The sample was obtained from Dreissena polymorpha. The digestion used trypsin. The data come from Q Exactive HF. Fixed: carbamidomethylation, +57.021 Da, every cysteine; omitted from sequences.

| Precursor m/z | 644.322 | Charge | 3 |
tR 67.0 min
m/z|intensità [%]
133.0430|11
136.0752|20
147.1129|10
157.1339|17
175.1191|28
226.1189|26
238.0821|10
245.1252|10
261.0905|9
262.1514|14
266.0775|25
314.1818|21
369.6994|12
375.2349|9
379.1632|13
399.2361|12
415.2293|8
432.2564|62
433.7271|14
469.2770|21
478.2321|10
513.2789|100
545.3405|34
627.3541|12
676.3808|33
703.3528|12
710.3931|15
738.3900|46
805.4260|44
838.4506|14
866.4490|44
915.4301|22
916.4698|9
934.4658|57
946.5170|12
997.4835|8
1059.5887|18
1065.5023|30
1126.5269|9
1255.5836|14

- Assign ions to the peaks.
  175.12: y1; 262.15: y2; 375.23: y3; 432.26: y4; 545.34: y5; 676.38: y6; 805.43: y7; 934.47: y8; 1065.50: y9; 399.24: b3; 513.28: b5; 738.39: b7; 369.70: b7 2+; 866.45: b8; 433.73: b8 2+; 997.48: b9; 1126.53: b10; 1255.58: b11; 245.13: y2-NH3; 415.23: y4-NH3; 710.39: a7; 838.45: a8; 226.12: int(PQ); 261.09: int(ME)

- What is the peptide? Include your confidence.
  RIEGGPQQMEEMIGLSR
Estimated confidence: 99%

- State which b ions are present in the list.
  b3, b5, b7, b8, b9, b10 and b11.

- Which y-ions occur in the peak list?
  y1, y2, y3, y4, y5, y6, y7, y8 and y9.